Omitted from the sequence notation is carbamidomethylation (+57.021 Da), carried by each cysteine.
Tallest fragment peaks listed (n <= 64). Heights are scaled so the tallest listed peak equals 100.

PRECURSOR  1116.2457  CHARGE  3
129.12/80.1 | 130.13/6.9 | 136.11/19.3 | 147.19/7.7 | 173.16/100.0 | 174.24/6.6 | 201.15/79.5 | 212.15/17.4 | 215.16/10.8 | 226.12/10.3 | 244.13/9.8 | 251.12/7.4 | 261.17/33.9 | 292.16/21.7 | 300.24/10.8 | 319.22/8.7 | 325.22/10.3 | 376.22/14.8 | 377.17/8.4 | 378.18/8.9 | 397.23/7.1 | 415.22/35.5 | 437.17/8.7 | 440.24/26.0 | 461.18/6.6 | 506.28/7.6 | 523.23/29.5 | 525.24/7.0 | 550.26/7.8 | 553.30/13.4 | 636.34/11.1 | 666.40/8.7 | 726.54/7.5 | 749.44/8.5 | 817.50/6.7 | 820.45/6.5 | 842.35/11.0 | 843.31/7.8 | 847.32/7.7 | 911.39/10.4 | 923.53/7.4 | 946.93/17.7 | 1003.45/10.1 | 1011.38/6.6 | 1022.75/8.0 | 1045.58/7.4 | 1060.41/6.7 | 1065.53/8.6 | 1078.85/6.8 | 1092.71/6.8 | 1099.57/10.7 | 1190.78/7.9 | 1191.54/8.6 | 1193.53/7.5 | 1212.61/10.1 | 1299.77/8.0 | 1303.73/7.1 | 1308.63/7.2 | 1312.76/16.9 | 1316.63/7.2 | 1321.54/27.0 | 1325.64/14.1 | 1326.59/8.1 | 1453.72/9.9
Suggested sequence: SIVDYKPNLDLLEQQHQLIQEALIFDNK + a sodium ion in place of a proton (+21.982 Da) (site open)
ID confidence: 0.90
Competing matches: none
Protein match: Alpha-actinin-4 (ACTN4, O43707)
Position in protein: 696-723
Protein's organism: Homo sapiens
Measured neutral mass: 3345.715 Da
Peaks accounted for: y1 147.19; y2 261.17; y3 376.22; y4 523.23; y5 636.34; y6 749.44; y7 820.45; y9 1099.57; y10 1212.61; y11 1325.64; y12 1453.72; y22++ 1321.54; b2 201.15; b3 300.24; b4 415.22; b22++ 1299.77; y1-H2O 129.12; y2-NH3 244.13; y4-NH3 506.28; y11-NH3 1308.63; y18-H2O++ 1092.71; b4-H2O 397.23; a2 173.16; imm(Y) 136.11; y11 iso1 1326.59

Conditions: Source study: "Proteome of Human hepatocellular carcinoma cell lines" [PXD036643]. Origin (species): Homo sapiens. The sample: run type: fraction series; strain: HCCLM3; material: cultured cells; health: hepatocellular carcinoma; medium: DMEM with 10% fetal bovine serum; extract: whole-cell lysate tryptic peptides, high-pH reversed-phase fractionated; fraction: 1. Proteins were digested with trypsin. Spectra were recorded on Q Exactive HF using HCD fragmentation. Fragment tolerance: 0.5 m/z.